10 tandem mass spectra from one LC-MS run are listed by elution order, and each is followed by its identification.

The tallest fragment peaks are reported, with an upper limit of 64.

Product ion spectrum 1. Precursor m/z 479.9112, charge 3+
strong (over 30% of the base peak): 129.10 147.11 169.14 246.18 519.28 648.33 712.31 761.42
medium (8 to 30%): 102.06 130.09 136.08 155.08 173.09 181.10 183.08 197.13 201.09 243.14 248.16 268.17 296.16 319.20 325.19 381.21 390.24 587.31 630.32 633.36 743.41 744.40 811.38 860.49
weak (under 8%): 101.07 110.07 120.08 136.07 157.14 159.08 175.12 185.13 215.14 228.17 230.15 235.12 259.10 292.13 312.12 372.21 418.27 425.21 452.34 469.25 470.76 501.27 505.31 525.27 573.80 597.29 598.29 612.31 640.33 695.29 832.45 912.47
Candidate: YQPHNVAAHSWK
Conf.: 90%
Modifications: none
Labelled peaks:
m/z 147.11: y1
m/z 912.47: y8
m/z 525.27: y9++
m/z 573.80: y10++
m/z 292.13: b2
m/z 129.10: y1-H2O
m/z 130.09: y1-NH3
m/z 101.07: immonium Q
m/z 110.07: immonium H
m/z 136.08: immonium Y

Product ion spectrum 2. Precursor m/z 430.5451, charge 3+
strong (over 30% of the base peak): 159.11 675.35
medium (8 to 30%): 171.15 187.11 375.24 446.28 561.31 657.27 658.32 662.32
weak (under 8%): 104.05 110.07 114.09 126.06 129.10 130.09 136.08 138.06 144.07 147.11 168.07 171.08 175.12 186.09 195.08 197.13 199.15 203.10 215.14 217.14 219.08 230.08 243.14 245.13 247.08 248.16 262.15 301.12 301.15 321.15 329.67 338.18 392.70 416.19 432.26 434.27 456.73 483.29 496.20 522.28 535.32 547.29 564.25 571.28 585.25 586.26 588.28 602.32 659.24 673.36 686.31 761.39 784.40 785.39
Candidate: DMIEQAPKDDK
Conf.: 90%
Modifications: none
Labelled peaks:
m/z 147.11: y1
m/z 602.32: y5
m/z 673.36: y6
m/z 522.28: y9++
m/z 247.08: b2
m/z 129.10: y1-H2O
m/z 130.09: y1-NH3
m/z 784.40: y7-NH3
m/z 392.70: y7-NH3++
m/z 456.73: y8-H2O++
m/z 219.08: a2
m/z 104.05: immonium M
Probably mixed in: SVNDALSR/2 at m/z 431.23, with y1 175.12, b2 187.11, y2 262.15, b3 301.15, y3 375.24, y4 446.28, y5 561.31, y6 675.35

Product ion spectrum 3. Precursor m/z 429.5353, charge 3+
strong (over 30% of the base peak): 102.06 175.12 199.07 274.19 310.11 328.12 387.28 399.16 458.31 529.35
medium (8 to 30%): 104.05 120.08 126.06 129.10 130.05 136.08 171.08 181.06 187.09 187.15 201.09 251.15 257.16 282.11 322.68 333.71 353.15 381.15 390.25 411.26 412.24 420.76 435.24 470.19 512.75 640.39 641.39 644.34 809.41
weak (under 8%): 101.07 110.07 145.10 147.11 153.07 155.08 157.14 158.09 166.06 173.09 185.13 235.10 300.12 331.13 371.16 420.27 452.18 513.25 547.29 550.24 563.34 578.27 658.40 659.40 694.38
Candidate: MMSQDMKPYR
Conf.: 90%
Modifications: none
Labelled peaks:
m/z 175.12: y1
m/z 435.24: y3
m/z 563.34: y4
m/z 694.38: y5
m/z 809.41: y6
m/z 512.75: y8++
m/z 578.27: y9++
m/z 158.09: y1-NH3
m/z 235.10: a2
m/z 101.07: immonium Q
m/z 104.05: immonium M
m/z 136.08: immonium Y

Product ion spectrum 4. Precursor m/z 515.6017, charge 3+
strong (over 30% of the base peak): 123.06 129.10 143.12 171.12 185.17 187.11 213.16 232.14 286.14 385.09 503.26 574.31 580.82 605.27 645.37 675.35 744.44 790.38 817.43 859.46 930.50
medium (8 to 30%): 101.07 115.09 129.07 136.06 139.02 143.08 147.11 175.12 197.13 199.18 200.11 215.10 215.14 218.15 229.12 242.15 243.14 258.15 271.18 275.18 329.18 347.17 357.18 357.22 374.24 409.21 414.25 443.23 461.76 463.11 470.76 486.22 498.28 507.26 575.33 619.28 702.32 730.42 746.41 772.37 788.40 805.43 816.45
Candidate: M[Oxidation]DKVDPPSEALQAK
Conf.: 90%
Modifications: oxidation on M1
Labelled peaks:
m/z 147.11: y1
m/z 218.15: y2
m/z 746.41: y7
m/z 470.76: y9++
m/z 605.27: b5
m/z 702.32: b6
m/z 129.10: y1-H2O
m/z 461.76: y9-H2O++
m/z 101.07: immonium Q
Probably mixed in: GALDTAGVDGR/2 at m/z 516.27, with b2 129.07, y1 175.12, y2 232.14, b3 242.15, y3 347.17, b4 357.18, y5 503.26, y7 675.35, y8 790.38

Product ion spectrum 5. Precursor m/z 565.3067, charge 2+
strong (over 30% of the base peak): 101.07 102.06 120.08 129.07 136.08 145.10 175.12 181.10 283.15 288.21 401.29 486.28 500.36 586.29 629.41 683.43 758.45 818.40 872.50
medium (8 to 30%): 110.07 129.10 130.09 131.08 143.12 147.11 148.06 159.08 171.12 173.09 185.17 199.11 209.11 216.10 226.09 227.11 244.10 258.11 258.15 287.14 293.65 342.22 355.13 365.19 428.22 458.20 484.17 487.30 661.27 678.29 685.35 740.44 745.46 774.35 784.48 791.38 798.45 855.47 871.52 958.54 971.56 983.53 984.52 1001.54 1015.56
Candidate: GAENEEVLIR
Conf.: 90%
Modifications: none
Labelled peaks:
m/z 175.12: y1
m/z 288.21: y2
m/z 401.29: y3
m/z 500.36: y4
m/z 629.41: y5
m/z 758.45: y6
m/z 872.50: y7
m/z 1001.54: y8
m/z 129.07: b2
m/z 258.11: b3
m/z 740.44: y6-H2O
m/z 855.47: y7-NH3
m/z 983.53: y8-H2O
m/z 984.52: y8-NH3
m/z 355.13: b4-NH3
m/z 484.17: b5-NH3
m/z 101.07: a2
m/z 102.06: immonium E

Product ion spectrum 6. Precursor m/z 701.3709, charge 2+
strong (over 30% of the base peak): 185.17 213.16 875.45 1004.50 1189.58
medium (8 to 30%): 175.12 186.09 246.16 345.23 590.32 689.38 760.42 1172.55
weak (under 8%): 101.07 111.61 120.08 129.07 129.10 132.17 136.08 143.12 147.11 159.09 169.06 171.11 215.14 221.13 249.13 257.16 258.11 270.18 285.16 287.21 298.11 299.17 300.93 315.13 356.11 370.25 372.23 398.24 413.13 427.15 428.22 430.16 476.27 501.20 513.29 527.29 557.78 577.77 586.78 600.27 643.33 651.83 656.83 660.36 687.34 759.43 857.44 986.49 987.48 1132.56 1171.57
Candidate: VIGQEDAVNMVAR
Conf.: 99%
Modifications: none
Labelled peaks:
m/z 175.12: y1
m/z 246.16: y2
m/z 345.23: y3
m/z 476.27: y4
m/z 590.32: y5
m/z 689.38: y6
m/z 760.42: y7
m/z 875.45: y8
m/z 1004.50: y9
m/z 1132.56: y10
m/z 1189.58: y11
m/z 651.83: y12++
m/z 213.16: b2
m/z 270.18: b3
m/z 398.24: b4
m/z 527.29: b5
m/z 857.44: y8-H2O
m/z 986.49: y9-H2O
m/z 557.78: y10-H2O++
m/z 1171.57: y11-H2O
m/z 1172.55: y11-NH3
m/z 586.78: y11-NH3++
m/z 185.17: a2
m/z 370.25: a4
m/z 143.12: IG-CO internal
m/z 171.11: IG internal
m/z 186.09: GQ internal
m/z 258.11: QE internal
m/z 285.16: AVN internal
m/z 299.17: IGQ internal
m/z 315.13: GQE internal
m/z 428.22: IGQE internal
m/z 430.16: GQED internal
m/z 101.07: immonium Q

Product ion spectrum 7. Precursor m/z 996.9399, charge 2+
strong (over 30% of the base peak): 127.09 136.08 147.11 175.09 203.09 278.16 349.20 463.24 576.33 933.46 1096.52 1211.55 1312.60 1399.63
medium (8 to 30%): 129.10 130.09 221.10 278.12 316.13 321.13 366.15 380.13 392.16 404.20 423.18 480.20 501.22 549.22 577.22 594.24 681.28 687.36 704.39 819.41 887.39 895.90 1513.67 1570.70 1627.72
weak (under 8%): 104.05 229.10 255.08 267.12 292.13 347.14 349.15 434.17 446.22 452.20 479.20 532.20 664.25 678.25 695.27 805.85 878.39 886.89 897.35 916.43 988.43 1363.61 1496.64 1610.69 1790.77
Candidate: AMYGGNSTDYNDQLNAMK
Conf.: 99%
Modifications: none
Labelled peaks:
m/z 147.11: y1
m/z 278.16: y2
m/z 349.20: y3
m/z 463.24: y4
m/z 576.33: y5
m/z 704.39: y6
m/z 819.41: y7
m/z 933.46: y8
m/z 1096.52: y9
m/z 1211.55: y10
m/z 1312.60: y11
m/z 1399.63: y12
m/z 1513.67: y13
m/z 1570.70: y14
m/z 1627.72: y15
m/z 1790.77: y16
m/z 895.90: y16++
m/z 203.09: b2
m/z 366.15: b3
m/z 423.18: b4
m/z 480.20: b5
m/z 594.24: b6
m/z 681.28: b7
m/z 897.35: b9
m/z 129.10: y1-H2O
m/z 130.09: y1-NH3
m/z 446.22: y4-NH3
m/z 687.36: y6-NH3
m/z 916.43: y8-NH3
m/z 1496.64: y13-NH3
m/z 1610.69: y15-NH3
m/z 805.85: y15-NH3++
m/z 886.89: y16-H2O++
m/z 887.39: y16-NH3++
m/z 577.22: b6-NH3
m/z 664.25: b7-NH3
m/z 175.09: a2
m/z 452.20: a5
m/z 988.43: precursor-NH3++
m/z 221.10: YG internal
m/z 229.10: GGN internal
m/z 278.12: YN internal
m/z 316.13: GGNS internal
m/z 392.16: YGGN internal
m/z 104.05: immonium M
m/z 136.08: immonium Y

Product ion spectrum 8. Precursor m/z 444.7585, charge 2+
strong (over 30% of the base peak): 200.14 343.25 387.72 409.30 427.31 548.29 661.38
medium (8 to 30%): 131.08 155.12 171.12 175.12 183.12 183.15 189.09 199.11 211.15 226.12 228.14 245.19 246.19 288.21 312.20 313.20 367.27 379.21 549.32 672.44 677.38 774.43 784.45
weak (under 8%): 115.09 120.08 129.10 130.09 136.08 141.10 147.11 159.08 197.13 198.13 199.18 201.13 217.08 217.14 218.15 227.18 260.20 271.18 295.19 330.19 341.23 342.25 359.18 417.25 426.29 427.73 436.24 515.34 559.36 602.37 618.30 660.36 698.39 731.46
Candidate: NIIMEIR
Conf.: 95%
Modifications: none
Labelled peaks:
m/z 175.12: y1
m/z 288.21: y2
m/z 417.25: y3
m/z 548.29: y4
m/z 661.38: y5
m/z 228.14: b2
m/z 341.23: b3
m/z 271.18: y2-NH3
m/z 200.14: a2

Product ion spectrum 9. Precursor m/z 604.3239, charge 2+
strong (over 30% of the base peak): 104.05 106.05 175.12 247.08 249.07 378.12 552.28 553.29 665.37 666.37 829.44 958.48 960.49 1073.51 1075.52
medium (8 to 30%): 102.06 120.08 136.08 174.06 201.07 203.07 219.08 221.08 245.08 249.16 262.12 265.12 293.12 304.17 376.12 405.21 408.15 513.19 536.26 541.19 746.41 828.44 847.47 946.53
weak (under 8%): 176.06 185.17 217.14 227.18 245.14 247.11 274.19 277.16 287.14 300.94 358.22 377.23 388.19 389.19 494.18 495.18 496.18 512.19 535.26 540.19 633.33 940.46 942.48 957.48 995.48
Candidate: FNVTLETEVR
Conf.: 90%
Modifications: none
Labelled peaks:
m/z 175.12: y1
m/z 274.19: y2
m/z 633.33: y5
m/z 746.41: y6
m/z 847.47: y7
m/z 946.53: y8
m/z 262.12: b2
m/z 102.06: immonium E
m/z 120.08: immonium F

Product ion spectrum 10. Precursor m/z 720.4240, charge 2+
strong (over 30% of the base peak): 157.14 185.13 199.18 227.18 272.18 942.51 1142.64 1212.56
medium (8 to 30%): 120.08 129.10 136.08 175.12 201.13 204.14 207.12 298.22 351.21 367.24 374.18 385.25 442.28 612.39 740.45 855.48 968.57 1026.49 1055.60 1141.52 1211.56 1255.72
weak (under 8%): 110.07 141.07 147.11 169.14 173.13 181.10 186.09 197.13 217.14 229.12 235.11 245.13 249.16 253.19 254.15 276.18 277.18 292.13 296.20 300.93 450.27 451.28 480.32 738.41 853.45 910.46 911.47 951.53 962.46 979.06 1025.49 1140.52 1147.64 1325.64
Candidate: AILSISDQGLGIPR
Conf.: 99%
Modifications: none
Labelled peaks:
m/z 175.12: y1
m/z 272.18: y2
m/z 442.28: y4
m/z 612.39: y6
m/z 740.45: y7
m/z 855.48: y8
m/z 942.51: y9
m/z 1055.60: y10
m/z 1142.64: y11
m/z 1255.72: y12
m/z 185.13: b2
m/z 298.22: b3
m/z 385.25: b4
m/z 367.24: b4-H2O
m/z 480.32: b5-H2O
m/z 157.14: a2

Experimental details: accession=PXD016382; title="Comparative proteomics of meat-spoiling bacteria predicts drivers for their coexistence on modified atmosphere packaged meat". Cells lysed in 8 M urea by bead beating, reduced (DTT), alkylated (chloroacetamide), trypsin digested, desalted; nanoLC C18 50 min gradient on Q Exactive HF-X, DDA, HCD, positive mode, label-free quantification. Digestion: trypsin. For these measurements the instrument was Q Exactive HF-X and fragmentation was done by HCD.